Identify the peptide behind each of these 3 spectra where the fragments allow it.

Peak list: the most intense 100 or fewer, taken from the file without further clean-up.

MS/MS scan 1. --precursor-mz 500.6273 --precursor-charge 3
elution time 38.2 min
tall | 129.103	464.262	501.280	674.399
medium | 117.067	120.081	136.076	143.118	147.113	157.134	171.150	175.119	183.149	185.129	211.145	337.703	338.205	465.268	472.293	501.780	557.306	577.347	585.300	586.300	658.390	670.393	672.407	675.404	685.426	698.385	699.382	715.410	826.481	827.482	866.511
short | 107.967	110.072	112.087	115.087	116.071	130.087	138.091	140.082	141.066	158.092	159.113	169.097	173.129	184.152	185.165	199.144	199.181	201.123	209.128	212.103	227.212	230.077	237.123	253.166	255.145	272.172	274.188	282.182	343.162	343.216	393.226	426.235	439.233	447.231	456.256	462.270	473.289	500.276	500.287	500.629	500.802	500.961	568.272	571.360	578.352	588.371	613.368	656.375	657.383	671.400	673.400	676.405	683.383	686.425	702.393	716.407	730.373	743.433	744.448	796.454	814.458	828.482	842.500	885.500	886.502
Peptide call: (+57.02)-LREELKPIAFAR, about even, 45%; else LRE(+57.02)ELKPIAFAR, about even, 40%; else anything else, less likely, 15%
The doubt is over which residue is modified.
Ions assigned, assuming the first: 112.087 [immonium R-NH3], 120.081 [immonium F], 143.118 [a1], 157.134 [int(IA-CO)], 158.092 [y1-NH3], 175.119 [y1], 183.149 [int(PI-CO)], 184.152 [int(PI-CO) iso1], 185.129 [int(IA)], 211.145 [int(PI)], 282.182 [int(PIA)], 337.703 [y6++], 338.205 [y6++ iso1], 393.226 [y3], 439.233 [b3-NH3], 456.256 [b3], 462.270 [b7++], 464.262 [y4], 465.268 [y4 iso1], 500.276 [int(EELK)], 500.287 [int(PIAFA)], 500.629 [parent+++], 500.961 [parent+++ iso1], 557.306 [a4], 568.272 [b4-NH3], 577.347 [y5], 578.352 [y5 iso1], 585.300 [b4], 586.300 [b4 iso1], 656.375 [y11-H2O++], 670.393 [a5], 671.400 [a5 iso1], 674.399 [y6], 675.404 [y6 iso1], 676.405 [y6 iso2], 698.385 [b5], 699.382 [b5 iso1], 826.481 [b6], 827.482 [b6 iso1], 828.482 [b6 iso2]

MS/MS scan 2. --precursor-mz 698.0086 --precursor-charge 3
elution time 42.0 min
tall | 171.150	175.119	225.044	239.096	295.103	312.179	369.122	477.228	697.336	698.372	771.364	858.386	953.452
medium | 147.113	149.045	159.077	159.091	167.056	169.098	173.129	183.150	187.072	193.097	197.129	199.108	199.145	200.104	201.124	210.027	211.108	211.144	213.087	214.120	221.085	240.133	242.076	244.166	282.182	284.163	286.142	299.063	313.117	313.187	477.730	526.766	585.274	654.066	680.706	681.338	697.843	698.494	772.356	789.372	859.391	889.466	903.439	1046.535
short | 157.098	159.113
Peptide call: GEVYKAQIMNVSWSADHR selected as M+1, highly likely, 90%
Modified residues: none; Calculated mass: 2090.0004 Da; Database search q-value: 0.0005; Residues the ladder does not order: G1-E2, Y4-I8, M9-V11, S14-D16
Ions assigned: 159.077 [a2], 159.091 [immonium W], 175.119 [y1], 187.072 [b2], 286.142 [b3], 312.179 [y2], 313.187 [int(AQI)], 585.274 [y5], 771.364 [y6], 858.386 [y7], 859.391 [y7 iso1], 889.466 [b8], 903.439 [y15++]

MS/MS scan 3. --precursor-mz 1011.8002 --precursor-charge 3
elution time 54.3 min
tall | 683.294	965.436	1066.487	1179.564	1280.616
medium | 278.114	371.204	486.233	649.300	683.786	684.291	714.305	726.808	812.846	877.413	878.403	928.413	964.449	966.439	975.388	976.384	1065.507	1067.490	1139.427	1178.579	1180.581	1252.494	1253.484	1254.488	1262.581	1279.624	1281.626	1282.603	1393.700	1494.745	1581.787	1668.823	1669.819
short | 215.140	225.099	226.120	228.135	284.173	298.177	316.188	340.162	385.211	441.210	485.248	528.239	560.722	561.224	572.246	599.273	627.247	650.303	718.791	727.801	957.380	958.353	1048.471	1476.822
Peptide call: TPQNSADC(+57.02)TYNLSSTLTLTSTQYN(+0.98)SHK, highly likely, 95%
Modified residues: carbamidomethylation on C8 and deamidation on N24; Calculated mass: 3032.3669 Da; Mass error: +3.9 ppm; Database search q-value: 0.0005; Residues the ladder does not order: T1-N4, C8-T9, Y10-N11, T21-Q22, H26-K27
Ions assigned: 215.140 [int(TL)], 225.099 [int(SH)], 226.120 [int(PQ)], 228.135 [int(NL)], 278.114 [int(YN)], 284.173 [y2], 298.177 [int(TLT-H2O)], 316.188 [int(TLT)], 340.162 [int(PQN)], 371.204 [y3], 441.210 [b4], 486.233 [y4], 528.239 [b5], 599.273 [b6], 649.300 [y5], 650.303 [y5 iso1], 714.305 [b7], 878.403 [y7], 957.380 [b9-H2O], 958.353 [b9-NH3], 965.436 [y8], 966.439 [y8 iso1], 975.388 [b9], 976.384 [b9 iso1], 1048.471 [y9-H2O], 1066.487 [y9], 1067.490 [y9 iso1], 1179.564 [y10], 1252.494 [b11], 1280.616 [y11], 1281.626 [y11 iso1], 1393.700 [y12], 1494.745 [y13], 1581.787 [y14], 1668.823 [y15], 1669.819 [y15 iso1]

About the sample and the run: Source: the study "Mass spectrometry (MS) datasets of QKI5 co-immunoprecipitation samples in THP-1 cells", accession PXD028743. Sampled organism(s): Homo sapiens. The sample: strain: THP-1; material: nuclear lysate; treatment: anti-QKI5 immunoprecipitation. For digestion, trypsin was used. Which instrument and fragmentation? Q Exactive and HCD.